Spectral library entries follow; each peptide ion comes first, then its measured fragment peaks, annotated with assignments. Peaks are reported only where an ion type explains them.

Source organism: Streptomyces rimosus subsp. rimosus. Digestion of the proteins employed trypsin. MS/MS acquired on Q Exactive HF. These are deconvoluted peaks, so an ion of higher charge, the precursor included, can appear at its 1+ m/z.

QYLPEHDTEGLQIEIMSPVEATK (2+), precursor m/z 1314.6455
(2224.09, 100) (y20); (644.36, 70) (y6); (731.40, 51) (y7);
(862.44, 38) (y8); (1104.56, 32) (y10); (1515.81, 28) (y14);
(448.24, 25) (y4); (1745.90, 25) (y16); (975.52, 25) (y9);
(1636.75, 23) (b14-17); (1345.71, 22) (y12); (1394.63, 21) (b12-17);
(1749.84, 21) (b15-17); (1997.99, 21) (y18); (1217.65, 21) (y11);
(2337.17, 20) (y21); (1880.88, 20) (b16-17); (319.20, 18) (y3);
(1653.78, 18) (b14); (1266.57, 18) (b11-17); (405.21, 17) (b3);
(1967.92, 17) (b17-17); (1507.71, 16) (b13-17); (292.13, 16) (b2);
(866.37, 15) (b7-17); (1411.65, 15) (b12); (2206.08, 15) (y20-18);
(1635.77, 14) (b14-18); (1096.46, 14) (b9-17); (479.19, 13) (int(PEHD));
(1860.94, 12) (y17); (248.16, 12) (y2); (1644.85, 11) (y15);
(326.17, 10) (int(PVE)); (264.13, 10) (a2); (1524.73, 10) (b13);
(1153.49, 9) (b10-17); (387.20, 9) (b3-18); (1283.60, 9) (b11);
(397.21, 8) (int(PVEA)); (709.28, 8) (int(PEHDTE)); (751.35, 8) (b6-17);
(1984.94, 7) (b17); (1327.68, 7) (y12-18); (364.16, 7) (int(PEH));
(197.13, 7) (int(PV)); (498.26, 6) (int(PVEAT)); (430.23, 6) (y4-18);
(768.36, 6) (b6); (967.42, 6) (b8-17); (626.35, 6) (y6-18);
(1766.86, 5) (b15); (1979.98, 5) (y18-18); (274.12, 5) (b2-18);
(865.39, 5) (b7-18); (1748.86, 5) (b15-18); (413.20, 5) (int(SPVE));
(2127.02, 4) (y19); (2319.16, 4) (y21-18); (253.09, 4) (int(HD));
(1393.64, 4) (b12-18); (227.10, 4) (int(PE)); (713.39, 4) (y7-18);
(580.24, 4) (int(PEHDT)); (1506.73, 4) (b13-18); (1842.91, 3) (y17-18)
Confidence: 0.99

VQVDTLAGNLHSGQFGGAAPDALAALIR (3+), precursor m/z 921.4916
(939.56, 100) (y9); (228.13, 65) (b2); (2535.34, 52) (y26);
(2107.10, 44) (y22); (1751.92, 43) (y18); (1614.86, 41) (y17);
(2436.27, 37) (y25); (1195.68, 37) (y13); (2036.07, 36) (y21);
(727.49, 29) (y7); (1010.60, 28) (y10); (2321.24, 26) (y24);
(1342.75, 25) (y14); (1527.83, 25) (y16); (2220.19, 19) (y23);
(211.11, 18) (b2-17); (1138.66, 15) (y12); (2518.31, 15) (y26-17);
(543.36, 10) (y5); (1865.01, 9) (y19); (1081.64, 9) (y11);
(327.20, 8) (b3); (842.52, 7) (y8); (200.14, 7) (a2);
(2418.26, 6) (y25-18); (2419.23, 6) (y25-17); (2090.09, 6) (y22-17);
(1979.04, 6) (y20); (472.33, 6) (y4); (2303.23, 5) (y24-18);
(656.45, 5) (y6); (2646.36, 5) (y27-17); (2018.05, 5) (y21-18);
(316.15, 5) (int(VDT)); (1470.80, 5) (y15); (442.23, 4) (b4);
(343.16, 4) (int(QVD)); (298.14, 4) (int(VDT-18)); (1734.89, 4) (y18-17);
(2202.17, 4) (y23-18); (284.12, 4) (int(APD)); (784.42, 4) (b8);
(1823.90, 3) (b19); (312.16, 3) (int(DTL-18)); (539.28, 3) (int(PDALAA));
(429.24, 3) (int(VDTL)); (543.28, 3) (b5); (401.29, 3) (y3);
(288.20, 3) (y2); (422.21, 3) (int(GNLH)); (401.20, 3) (int(DTLA));
(444.21, 3) (int(QVDT)); (1420.72, 3) (b14); (330.17, 3) (int(DTL));
(213.09, 2) (int(PD))
Confidence: 0.99